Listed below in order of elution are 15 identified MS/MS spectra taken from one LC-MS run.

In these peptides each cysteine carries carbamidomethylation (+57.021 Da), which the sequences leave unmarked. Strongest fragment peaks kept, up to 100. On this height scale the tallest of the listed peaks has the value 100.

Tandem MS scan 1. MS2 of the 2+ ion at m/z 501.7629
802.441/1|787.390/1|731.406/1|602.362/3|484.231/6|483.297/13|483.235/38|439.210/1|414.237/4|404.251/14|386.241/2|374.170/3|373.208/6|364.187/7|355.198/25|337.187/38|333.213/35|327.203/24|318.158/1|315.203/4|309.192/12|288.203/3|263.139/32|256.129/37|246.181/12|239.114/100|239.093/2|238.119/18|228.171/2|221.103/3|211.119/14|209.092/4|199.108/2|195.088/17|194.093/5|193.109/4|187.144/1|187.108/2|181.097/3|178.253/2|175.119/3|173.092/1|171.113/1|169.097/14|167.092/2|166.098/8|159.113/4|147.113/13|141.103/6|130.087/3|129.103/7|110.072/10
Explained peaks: 175.119 y(1), 602.362 y(6), 731.406 y(7), 802.441 y(8), 173.092 a(2)
Possible identities:
1. EAAEGTVAVR	high, 90%
Formula: C41H71N13O16; Precursor mass error: -2.9 ppm; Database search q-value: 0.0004; Precursor neutral mass: 1001.511 Da; Order not shown by the fragments: E1-A2, G5-V9

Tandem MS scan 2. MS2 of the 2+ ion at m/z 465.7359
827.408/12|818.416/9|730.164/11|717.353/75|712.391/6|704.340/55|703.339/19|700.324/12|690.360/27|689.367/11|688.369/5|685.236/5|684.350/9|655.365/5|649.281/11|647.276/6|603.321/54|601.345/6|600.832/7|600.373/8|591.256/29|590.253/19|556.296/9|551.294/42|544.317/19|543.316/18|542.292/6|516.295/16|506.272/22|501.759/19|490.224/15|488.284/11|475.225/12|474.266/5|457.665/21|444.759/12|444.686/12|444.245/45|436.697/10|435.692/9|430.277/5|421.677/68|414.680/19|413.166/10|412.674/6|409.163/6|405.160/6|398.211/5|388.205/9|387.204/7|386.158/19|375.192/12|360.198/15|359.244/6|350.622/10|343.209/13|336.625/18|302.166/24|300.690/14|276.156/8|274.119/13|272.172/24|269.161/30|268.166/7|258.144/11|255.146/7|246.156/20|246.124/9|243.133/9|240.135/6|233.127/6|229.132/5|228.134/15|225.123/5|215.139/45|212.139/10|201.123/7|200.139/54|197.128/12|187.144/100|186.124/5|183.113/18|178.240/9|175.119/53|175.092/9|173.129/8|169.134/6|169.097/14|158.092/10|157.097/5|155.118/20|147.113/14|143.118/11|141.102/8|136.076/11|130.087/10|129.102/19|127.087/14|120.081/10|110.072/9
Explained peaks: 175.119 y(1), 246.156 y(2), 360.198 y(3), 475.225 y(4), 590.253 y(5), 703.339 y(6), 228.134 b(2), 158.092 y(1)-NH3, 229.132 y(2)-NH3, 200.139 a(2)
Possible identities:
1. NLLDDNAR	high, 90%
Formula: C37H63N13O15; Precursor mass error: +0.6 ppm; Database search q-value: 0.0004; Precursor neutral mass: 929.457 Da; Order not shown by the fragments: N1-L2

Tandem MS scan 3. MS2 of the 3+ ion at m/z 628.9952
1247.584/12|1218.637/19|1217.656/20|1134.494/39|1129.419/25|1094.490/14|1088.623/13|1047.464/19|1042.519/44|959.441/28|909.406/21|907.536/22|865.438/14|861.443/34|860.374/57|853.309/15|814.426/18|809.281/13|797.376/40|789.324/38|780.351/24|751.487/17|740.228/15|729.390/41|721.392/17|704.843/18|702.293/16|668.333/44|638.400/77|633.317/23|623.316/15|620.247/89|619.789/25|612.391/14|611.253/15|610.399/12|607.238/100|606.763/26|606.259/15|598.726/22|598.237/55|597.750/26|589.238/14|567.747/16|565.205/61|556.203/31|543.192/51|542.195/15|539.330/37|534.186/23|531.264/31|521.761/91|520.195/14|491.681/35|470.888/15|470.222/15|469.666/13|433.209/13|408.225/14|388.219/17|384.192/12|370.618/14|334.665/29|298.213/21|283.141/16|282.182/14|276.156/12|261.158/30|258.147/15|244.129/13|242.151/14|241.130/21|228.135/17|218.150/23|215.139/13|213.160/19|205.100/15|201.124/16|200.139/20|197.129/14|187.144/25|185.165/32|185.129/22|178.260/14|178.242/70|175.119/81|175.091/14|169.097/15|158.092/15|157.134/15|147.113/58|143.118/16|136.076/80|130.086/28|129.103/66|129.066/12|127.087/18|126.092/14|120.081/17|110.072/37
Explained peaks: 175.119 y(1), 531.264 y(4), 668.333 y(5), 334.665 y(5)++, 797.376 y(6), 1047.464 y(8), 1134.494 y(9), 567.747 y(9)++, 1247.584 y(10), 814.426 y(14)++, 539.330 b(5), 638.400 b(6), 751.487 b(7), 1088.623 b(10), 1217.656 b(11), 158.092 y(1)-NH3, 780.351 y(6)-NH3, 241.130 b(2)-NH3, 907.536 b(9)-H2O, 623.316 prec-NH3+++, 282.182 int(PAL), 110.072 imm H, 136.076 imm Y
Possible identities:
1. TRPALVLSSYEHNQNR	very high, 99%
Formula: C80H129N27O26; Precursor mass error: +1.9 ppm; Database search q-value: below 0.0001; Precursor neutral mass: 1883.964 Da; Order not shown by the fragments: T1-R2, P3-L5, S9-Y10, N13-N15

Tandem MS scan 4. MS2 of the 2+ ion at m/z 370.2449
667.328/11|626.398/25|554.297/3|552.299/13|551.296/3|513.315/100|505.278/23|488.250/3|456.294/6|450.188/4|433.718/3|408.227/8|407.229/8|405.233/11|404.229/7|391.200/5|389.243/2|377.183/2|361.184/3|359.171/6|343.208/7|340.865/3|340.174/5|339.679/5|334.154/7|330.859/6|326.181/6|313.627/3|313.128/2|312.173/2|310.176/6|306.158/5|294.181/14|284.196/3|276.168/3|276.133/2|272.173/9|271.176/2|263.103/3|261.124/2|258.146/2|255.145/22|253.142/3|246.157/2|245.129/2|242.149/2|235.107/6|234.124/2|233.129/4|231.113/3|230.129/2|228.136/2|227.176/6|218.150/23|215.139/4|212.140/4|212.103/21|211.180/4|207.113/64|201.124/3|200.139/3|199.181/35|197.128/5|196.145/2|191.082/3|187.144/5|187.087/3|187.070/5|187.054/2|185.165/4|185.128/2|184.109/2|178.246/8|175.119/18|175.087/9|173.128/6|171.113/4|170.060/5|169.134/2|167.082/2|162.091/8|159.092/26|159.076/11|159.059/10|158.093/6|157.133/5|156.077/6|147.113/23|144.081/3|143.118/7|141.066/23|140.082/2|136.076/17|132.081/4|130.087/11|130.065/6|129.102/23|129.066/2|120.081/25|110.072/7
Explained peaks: 175.119 y(1), 272.173 y(2), 343.208 y(3), 456.294 y(4), 513.315 y(5), 626.398 y(6), 227.176 b(2), 284.196 b(3), 158.093 y(1)-NH3, 255.145 y(2)-NH3, 326.181 y(3)-NH3, 199.181 a(2), 242.149 int(GLA)
Possible identities:
1. LLGLAPR	very high, 99%
Formula: C34H62N10O8; Precursor mass error: +0.1 ppm; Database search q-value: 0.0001; Precursor neutral mass: 738.475 Da; Order not shown by the fragments: none

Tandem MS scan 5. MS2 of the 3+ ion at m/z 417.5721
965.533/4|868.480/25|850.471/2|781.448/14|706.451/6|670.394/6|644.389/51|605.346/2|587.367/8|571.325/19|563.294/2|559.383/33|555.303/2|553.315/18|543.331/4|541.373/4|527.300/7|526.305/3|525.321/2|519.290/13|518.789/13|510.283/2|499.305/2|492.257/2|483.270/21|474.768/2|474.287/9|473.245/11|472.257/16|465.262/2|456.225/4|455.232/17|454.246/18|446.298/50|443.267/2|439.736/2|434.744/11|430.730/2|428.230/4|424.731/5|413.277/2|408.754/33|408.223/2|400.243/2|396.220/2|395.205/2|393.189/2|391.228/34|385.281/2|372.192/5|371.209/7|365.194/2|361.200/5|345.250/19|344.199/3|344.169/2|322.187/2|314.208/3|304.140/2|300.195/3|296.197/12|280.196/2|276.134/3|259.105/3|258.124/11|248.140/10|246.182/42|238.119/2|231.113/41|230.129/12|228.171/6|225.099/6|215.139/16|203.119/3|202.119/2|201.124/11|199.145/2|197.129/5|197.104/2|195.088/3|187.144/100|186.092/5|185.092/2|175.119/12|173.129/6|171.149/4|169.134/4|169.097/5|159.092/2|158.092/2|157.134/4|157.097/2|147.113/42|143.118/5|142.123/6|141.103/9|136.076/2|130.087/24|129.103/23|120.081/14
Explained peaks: 175.119 y(1), 361.200 y(2), 474.287 y(3), 587.367 y(4), 644.389 y(5), 781.448 y(6), 391.228 y(6)++, 868.480 y(7), 434.744 y(7)++, 965.533 y(8), 483.270 y(8)++, 518.789 y(9)++, 215.139 b(2), 158.092 y(1)-NH3, 344.169 y(2)-NH3, 850.471 y(7)-H2O, 197.129 b(2)-H2O, 187.144 a(2), 393.189 int(APSH), 395.205 int(SHGI), 492.257 int(PSHGI), 605.346 int(PSHGII), 159.092 imm W, 519.290 y(9)++ isotope
Possible identities:
1. TIAPSHGIIWR	very high, 99%
Formula: C58H91N17O14; Precursor mass error: +1.1 ppm; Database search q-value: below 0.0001; Precursor neutral mass: 1249.694 Da; Order not shown by the fragments: T1-I2
Probably mixed in: QFLTVVK (2+), giving 147.113 y(1), 246.182 y(2), 276.134 b(2), 345.250 y(3), 446.298 y(4), 559.383 y(5), 706.451 y(6)

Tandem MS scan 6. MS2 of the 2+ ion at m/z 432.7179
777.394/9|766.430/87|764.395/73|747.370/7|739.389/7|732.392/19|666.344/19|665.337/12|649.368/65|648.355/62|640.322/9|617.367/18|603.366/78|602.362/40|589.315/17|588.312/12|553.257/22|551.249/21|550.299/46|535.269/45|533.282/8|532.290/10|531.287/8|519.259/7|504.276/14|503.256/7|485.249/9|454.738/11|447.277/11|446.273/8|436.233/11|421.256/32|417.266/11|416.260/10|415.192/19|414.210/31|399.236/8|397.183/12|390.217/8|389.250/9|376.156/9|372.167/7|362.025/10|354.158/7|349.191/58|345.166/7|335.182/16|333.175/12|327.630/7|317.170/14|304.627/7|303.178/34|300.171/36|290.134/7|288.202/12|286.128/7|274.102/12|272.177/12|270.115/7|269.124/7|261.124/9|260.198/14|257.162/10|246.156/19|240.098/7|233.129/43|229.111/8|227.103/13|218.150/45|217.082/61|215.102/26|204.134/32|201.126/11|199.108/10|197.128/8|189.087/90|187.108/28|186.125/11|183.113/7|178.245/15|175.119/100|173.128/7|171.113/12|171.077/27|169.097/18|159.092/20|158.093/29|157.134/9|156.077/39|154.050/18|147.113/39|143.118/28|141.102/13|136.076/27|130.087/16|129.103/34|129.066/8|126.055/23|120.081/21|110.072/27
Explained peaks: 147.113 y(1), 218.150 y(2), 349.191 y(3), 535.269 y(4), 648.355 y(5), 777.394 y(6), 217.082 b(2), 129.103 y(1)-H2O, 130.087 y(1)-NH3, 201.126 y(2)-NH3, 189.087 a(2), 159.092 imm W
Possible identities:
1. SELWMAK	very high, 99%
Formula: C39H61N9O11S; Precursor mass error: +0.1 ppm; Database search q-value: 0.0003; Precursor neutral mass: 863.421 Da; Order not shown by the fragments: none
Probably mixed in: VDVEFVR (2+), giving 175.119 y(1), 215.102 b(2), 421.256 y(3), 550.299 y(4), 649.368 y(5), 764.395 y(6)

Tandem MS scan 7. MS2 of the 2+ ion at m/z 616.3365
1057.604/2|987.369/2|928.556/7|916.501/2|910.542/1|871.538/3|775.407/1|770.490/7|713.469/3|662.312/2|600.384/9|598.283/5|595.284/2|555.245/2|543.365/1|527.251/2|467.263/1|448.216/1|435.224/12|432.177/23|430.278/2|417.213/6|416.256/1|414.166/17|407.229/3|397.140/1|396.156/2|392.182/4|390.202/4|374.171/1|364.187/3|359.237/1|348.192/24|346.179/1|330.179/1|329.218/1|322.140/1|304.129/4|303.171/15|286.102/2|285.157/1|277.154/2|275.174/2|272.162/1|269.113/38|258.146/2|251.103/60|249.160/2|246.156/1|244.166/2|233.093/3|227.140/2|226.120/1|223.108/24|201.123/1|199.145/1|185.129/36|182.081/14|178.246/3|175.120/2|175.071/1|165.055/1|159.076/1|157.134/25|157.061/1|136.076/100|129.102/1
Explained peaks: 175.120 y(1), 246.156 y(2), 359.237 y(3), 430.278 y(4), 543.365 y(5), 600.384 y(6), 713.469 y(7), 770.490 y(8), 871.538 y(9), 928.556 y(10), 1057.604 y(11), 175.071 b(2), 910.542 y(10)-H2O, 157.061 b(2)-H2O, 286.102 b(3)-H2O
Possible identities:
1. SSEGTGLGLAIAR	high, 90%
Formula: C51H90N16O19; Precursor mass error: +1.3 ppm; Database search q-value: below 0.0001; Precursor neutral mass: 1230.658 Da; Order not shown by the fragments: none

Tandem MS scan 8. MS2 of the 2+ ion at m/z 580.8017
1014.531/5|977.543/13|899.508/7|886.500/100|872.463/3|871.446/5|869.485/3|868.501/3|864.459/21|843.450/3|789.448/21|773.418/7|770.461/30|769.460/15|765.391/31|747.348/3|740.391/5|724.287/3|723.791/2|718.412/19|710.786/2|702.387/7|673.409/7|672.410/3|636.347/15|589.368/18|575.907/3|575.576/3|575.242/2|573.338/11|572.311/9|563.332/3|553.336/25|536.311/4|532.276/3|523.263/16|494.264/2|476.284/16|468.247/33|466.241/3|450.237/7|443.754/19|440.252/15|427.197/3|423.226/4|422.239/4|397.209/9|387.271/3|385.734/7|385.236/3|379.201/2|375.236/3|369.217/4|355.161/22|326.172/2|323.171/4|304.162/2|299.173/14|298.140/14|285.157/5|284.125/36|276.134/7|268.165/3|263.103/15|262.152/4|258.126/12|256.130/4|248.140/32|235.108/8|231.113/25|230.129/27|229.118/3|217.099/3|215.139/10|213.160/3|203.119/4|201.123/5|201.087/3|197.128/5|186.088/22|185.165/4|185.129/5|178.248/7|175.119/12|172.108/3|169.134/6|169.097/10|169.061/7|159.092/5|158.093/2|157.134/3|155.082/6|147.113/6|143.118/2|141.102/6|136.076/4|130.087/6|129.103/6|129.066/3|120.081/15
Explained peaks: 175.119 y(1), 387.271 y(3), 573.338 y(5), 672.410 y(6), 769.460 y(7), 385.236 y(7)++, 263.103 b(2), 158.093 y(1)-NH3, 235.108 a(2), 120.081 imm F
Possible identities:
1. FDEPVGELVR	high, 90%
Formula: C52H81N13O17; Precursor mass error: +1.3 ppm; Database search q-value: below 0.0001; Precursor neutral mass: 1159.589 Da; Order not shown by the fragments: F1-D2, G6-E7, L8-V9
Probably mixed in: QFPAEITISR (2+), giving 262.152 y(2), 276.134 b(2), 375.236 y(3), 476.284 y(4), 589.368 y(5), 718.412 y(6), 789.448 y(7), 886.500 y(8)

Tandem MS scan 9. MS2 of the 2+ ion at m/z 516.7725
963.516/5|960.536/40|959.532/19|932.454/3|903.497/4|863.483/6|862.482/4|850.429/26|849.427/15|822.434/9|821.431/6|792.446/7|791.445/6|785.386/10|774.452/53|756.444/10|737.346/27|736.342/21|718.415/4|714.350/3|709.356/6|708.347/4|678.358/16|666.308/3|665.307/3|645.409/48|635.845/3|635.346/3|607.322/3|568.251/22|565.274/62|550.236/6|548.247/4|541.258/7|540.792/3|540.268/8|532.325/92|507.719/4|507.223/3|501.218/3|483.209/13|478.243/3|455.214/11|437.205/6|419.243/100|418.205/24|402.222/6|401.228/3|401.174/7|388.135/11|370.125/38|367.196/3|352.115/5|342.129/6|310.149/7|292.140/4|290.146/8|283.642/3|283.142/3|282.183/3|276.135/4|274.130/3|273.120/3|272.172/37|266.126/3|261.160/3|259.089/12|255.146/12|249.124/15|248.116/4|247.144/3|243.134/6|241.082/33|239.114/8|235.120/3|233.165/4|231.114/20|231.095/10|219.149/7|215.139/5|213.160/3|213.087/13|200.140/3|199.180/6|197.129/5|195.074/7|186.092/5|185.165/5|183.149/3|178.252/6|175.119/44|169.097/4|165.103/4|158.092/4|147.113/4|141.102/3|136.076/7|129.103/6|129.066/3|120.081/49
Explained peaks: 175.119 y(1), 272.172 y(2), 419.243 y(3), 532.325 y(4), 645.409 y(5), 774.452 y(6), 903.497 y(7), 259.089 b(2), 388.135 b(3), 501.218 b(4), 158.092 y(1)-NH3, 255.146 y(2)-NH3, 401.228 y(3)-H2O, 756.444 y(6)-H2O, 241.082 b(2)-H2O, 370.125 b(3)-H2O, 483.209 b(4)-H2O, 231.095 a(2), 215.139 int(EL-CO), 233.165 int(IF-CO), 243.134 int(EL), 261.160 int(IF), 120.081 imm F
Possible identities:
1. EEELIFPR	very high, 99%
Formula: C47H73N11O15; Precursor mass error: +1.6 ppm; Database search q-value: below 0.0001; Precursor neutral mass: 1031.530 Da; Order not shown by the fragments: none
Probably mixed in: EFATHPALIFQDR (3+), giving 290.146 y(2), 418.205 y(3), 565.274 y(4), 678.358 y(5), 791.445 y(6), 862.482 y(7), 959.532 y(8)

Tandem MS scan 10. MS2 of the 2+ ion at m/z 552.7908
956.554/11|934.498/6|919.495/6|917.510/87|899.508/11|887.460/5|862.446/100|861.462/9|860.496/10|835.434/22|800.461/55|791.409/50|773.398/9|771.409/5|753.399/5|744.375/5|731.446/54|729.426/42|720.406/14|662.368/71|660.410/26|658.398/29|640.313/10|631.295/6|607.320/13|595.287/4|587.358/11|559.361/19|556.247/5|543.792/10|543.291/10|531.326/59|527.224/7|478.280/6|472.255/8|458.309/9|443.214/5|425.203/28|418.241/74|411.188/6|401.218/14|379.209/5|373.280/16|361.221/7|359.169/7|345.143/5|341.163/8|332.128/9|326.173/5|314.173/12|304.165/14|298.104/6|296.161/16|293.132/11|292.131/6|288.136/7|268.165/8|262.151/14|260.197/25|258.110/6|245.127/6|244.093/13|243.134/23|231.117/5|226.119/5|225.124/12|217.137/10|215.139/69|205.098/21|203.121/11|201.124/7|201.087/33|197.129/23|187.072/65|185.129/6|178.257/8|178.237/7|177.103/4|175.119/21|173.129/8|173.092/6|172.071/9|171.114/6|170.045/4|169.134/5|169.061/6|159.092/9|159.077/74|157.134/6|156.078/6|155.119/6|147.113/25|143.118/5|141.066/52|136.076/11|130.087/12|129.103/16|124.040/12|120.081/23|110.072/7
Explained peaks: 175.119 y(1), 262.151 y(2), 361.221 y(3), 418.241 y(4), 531.326 y(5), 662.368 y(6), 791.409 y(7), 862.446 y(8), 243.134 b(2), 314.173 b(3), 443.214 b(4), 245.127 y(2)-NH3, 401.218 y(4)-NH3, 773.398 y(7)-H2O, 225.124 b(2)-H2O, 296.161 b(3)-H2O, 425.203 b(4)-H2O, 556.247 b(5)-H2O, 215.139 a(2), 332.128 int(AEM)
Possible identities:
1. ELAEMLGVSR	very high, 99%
Formula: C46H81N13O16S; Precursor mass error: +2.3 ppm; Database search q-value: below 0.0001; Precursor neutral mass: 1103.567 Da; Order not shown by the fragments: E1-L2
Probably mixed in: FGVAAAELAVR (2+), giving 205.098 b(2), 304.165 b(3), 458.309 y(4), 729.426 y(7), 800.461 y(8), 956.554 y(10)

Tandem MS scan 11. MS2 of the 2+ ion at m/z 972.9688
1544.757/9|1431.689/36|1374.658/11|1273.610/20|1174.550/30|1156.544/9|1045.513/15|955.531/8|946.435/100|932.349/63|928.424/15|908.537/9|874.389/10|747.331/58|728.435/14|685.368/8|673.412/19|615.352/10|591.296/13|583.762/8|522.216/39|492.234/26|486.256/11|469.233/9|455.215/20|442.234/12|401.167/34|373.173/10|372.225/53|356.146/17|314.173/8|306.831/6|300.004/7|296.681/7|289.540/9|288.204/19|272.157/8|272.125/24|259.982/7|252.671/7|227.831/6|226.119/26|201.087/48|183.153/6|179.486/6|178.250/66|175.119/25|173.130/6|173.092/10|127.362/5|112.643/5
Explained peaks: 492.234 y(4), 591.296 y(5), 946.435 y(8), 1045.513 y(9), 1174.550 y(10), 1273.610 y(11), 1374.658 y(12), 1431.689 y(13), 1544.757 y(14), 201.087 b(2), 272.125 b(3), 401.167 b(4), 928.424 y(8)-H2O, 1156.544 y(10)-H2O, 173.092 a(2), 373.173 a(4), 314.173 int(AEI), 356.146 int(PEE), 455.215 int(EVPE)
Possible identities:
1. AEAEIGTVEVPEEVSEEK	very high, 99%
Formula: C82H133N19O35; Precursor mass error: +1.0 ppm; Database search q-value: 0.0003; Precursor neutral mass: 1943.923 Da; Order not shown by the fragments: A1-E2, P11-E13, S15-K18

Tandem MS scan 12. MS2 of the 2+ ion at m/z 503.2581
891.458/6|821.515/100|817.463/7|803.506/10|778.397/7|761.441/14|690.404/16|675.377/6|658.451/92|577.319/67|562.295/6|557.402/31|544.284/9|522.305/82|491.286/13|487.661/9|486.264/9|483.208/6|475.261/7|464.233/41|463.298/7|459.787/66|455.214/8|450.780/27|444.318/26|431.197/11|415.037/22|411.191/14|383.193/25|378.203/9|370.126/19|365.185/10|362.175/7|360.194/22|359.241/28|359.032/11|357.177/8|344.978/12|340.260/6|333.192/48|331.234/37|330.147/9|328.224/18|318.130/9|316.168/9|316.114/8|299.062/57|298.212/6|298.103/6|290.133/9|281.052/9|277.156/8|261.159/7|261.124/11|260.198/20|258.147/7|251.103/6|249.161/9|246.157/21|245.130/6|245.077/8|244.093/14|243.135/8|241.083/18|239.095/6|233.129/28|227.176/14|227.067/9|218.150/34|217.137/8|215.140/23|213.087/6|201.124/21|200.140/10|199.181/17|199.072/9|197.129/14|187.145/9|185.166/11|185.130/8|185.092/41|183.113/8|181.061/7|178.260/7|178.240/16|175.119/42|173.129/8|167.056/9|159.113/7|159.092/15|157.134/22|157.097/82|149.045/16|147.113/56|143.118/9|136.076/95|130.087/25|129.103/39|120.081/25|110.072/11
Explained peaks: 147.113 y(1), 333.192 y(2), 464.233 y(3), 577.319 y(4), 690.404 y(5), 761.441 y(6), 245.077 b(2), 316.114 b(3), 129.103 y(1)-H2O, 130.087 y(1)-NH3, 316.168 y(2)-NH3, 227.067 b(2)-H2O, 298.103 b(3)-H2O, 411.191 b(4)-H2O, 159.092 imm W
Possible identities:
1. EDAIIMWK	very high, 99%
Formula: C46H72N10O13S; Precursor mass error: +1.5 ppm; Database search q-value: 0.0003; Precursor neutral mass: 1004.502 Da; Order not shown by the fragments: E1-D2

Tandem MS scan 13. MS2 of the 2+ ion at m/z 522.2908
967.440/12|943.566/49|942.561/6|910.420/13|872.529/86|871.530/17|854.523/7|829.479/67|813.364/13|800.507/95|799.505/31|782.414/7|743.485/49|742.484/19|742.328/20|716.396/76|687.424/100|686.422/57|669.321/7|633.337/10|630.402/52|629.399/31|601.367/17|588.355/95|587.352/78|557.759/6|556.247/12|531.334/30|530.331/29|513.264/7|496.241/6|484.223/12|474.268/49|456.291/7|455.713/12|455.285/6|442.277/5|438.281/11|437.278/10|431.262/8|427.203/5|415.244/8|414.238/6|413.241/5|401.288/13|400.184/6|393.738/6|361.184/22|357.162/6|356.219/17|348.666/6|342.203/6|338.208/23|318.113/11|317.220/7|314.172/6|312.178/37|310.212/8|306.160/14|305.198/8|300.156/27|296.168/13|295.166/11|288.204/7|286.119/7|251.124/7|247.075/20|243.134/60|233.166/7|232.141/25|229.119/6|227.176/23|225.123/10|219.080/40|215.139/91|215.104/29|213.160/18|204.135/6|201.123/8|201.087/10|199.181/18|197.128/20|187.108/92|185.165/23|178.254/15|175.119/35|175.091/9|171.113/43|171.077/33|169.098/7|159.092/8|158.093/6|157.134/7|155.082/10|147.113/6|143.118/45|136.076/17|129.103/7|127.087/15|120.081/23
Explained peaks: 147.113 y(1), 204.135 y(2), 317.220 y(3), 431.262 y(4), 601.367 y(6), 716.396 y(7), 829.479 y(8), 415.244 y(8)++, 215.104 b(2), 129.103 y(1)-H2O, 414.238 y(4)-NH3, 187.108 a(2)
Possible identities:
1. DVLDGLNLGK	high, 90%
Formula: C45H78N12O16; Precursor mass error: +1.1 ppm; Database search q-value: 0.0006; Precursor neutral mass: 1042.567 Da; Order not shown by the fragments: D1-V2, G5-L6
Probably mixed in: EIIVLLEGR (2+), giving 175.119 y(1), 232.141 y(2), 243.134 b(2), 356.219 b(3), 361.184 y(3), 455.285 b(4), 474.268 y(4), 587.352 y(5), 686.422 y(6), 799.505 y(7)

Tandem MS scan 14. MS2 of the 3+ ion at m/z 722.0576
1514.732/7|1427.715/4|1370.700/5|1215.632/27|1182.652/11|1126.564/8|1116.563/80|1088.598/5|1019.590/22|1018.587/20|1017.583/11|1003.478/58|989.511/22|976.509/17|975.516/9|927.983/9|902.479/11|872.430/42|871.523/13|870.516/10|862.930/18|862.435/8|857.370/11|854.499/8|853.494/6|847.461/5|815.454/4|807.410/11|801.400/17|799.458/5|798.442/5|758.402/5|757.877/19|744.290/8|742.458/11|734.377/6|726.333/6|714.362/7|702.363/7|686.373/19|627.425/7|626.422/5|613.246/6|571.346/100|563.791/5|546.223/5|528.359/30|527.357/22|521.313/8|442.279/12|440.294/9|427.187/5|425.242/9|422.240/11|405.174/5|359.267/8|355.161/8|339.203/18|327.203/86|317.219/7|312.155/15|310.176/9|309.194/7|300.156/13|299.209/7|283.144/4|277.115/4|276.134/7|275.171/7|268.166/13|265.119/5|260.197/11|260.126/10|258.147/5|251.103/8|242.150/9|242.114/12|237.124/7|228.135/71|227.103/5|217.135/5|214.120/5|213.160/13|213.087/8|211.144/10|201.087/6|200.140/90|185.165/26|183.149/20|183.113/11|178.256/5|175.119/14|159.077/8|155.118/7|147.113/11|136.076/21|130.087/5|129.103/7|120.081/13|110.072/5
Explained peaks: 175.119 y(1), 442.279 y(4), 702.363 y(6), 815.454 y(7), 902.479 y(8), 989.511 y(9), 1126.564 y(10), 563.791 y(10)++, 1370.700 y(12), 1427.715 y(13), 714.362 y(13)++, 757.877 y(14)++, 807.410 y(15)++, 927.983 y(17)++, 976.509 y(18)++, 213.160 b(2), 862.435 y(16)-H2O++, 862.930 y(16)-NH3++, 185.165 a(2), 110.072 imm H, 120.081 imm F
Possible identities:
1. VIPLQVSGPFHSSLMEPVAR	very high, 99%
Formula: C98H158N26O27S; Precursor mass error: -0.0 ppm; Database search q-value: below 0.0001; Precursor neutral mass: 2163.151 Da; Order not shown by the fragments: V1-I2, L4-Q5, P9-F10, M15-E16, P17-A19

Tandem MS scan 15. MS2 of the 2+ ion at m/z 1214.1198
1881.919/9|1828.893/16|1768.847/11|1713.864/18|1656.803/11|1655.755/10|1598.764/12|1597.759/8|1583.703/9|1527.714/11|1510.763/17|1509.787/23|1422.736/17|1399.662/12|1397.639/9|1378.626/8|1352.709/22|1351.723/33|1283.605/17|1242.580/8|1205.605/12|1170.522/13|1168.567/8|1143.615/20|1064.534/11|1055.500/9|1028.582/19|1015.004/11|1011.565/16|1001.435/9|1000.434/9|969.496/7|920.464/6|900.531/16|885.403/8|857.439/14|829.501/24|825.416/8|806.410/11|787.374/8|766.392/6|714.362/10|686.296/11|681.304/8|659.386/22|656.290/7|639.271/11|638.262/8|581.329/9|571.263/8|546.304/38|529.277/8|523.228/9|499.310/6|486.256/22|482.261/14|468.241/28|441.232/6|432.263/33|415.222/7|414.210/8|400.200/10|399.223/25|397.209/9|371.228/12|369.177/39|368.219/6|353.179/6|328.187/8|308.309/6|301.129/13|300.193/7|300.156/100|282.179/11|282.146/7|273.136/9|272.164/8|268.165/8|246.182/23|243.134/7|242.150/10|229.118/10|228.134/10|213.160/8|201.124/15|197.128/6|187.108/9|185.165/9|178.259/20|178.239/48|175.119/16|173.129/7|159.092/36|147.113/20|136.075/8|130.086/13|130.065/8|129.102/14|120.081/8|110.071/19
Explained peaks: 147.113 y(1), 246.182 y(2), 432.263 y(3), 546.304 y(4), 659.386 y(5), 829.501 y(7), 900.531 y(8), 1028.582 y(9), 1143.615 y(10), 1351.723 y(12), 1422.736 y(13), 1509.787 y(14), 1713.864 y(16), 857.439 y(16)++, 1828.893 y(17), 1015.004 y(19)++, 1064.534 y(20)++, 300.156 b(3), 399.223 b(4), 486.256 b(5), 714.362 b(7), 1399.662 b(14), 1527.714 b(15), 1598.764 b(16), 1655.755 b(17), 1768.847 b(18), 1881.919 b(19), 129.102 y(1)-H2O, 130.086 y(1)-NH3, 529.277 y(4)-NH3, 1011.565 y(9)-NH3, 282.146 b(3)-H2O, 468.241 b(5)-H2O, 581.329 b(6)-H2O, 272.164 a(3), 371.228 a(4), 1205.605 prec-NH3++, 173.129 int(SI-CO), 185.165 int(IV-CO), 187.108 int(VS), 201.124 int(SI), 213.160 int(IV), 228.134 int(LN), 229.118 int(DI), 242.150 int(AGL), 273.136 int(NW-CO), 282.179 int(IVS-H2O), 300.193 int(IVS), 301.129 int(NW), 328.187 int(DIV), 400.200 int(NWV), 415.222 int(DIVS), 110.071 imm H, 120.081 imm F, 159.092 imm W
Possible identities:
1. ADIVSIDGFSAHADQAGLLNWVK	very high, 99%
Formula: C109H167N29O34; Precursor mass error: +0.8 ppm; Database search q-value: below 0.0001; Precursor neutral mass: 2426.225 Da; Order not shown by the fragments: A1-I3, G8-F9, H12-A13

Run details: Biological source: Moorella thermoacetica ATCC 39073. The peptides come from proteins digested with trypsin. The fragmentation method was HCD, and the measurements were made on Orbitrap Fusion Lumos.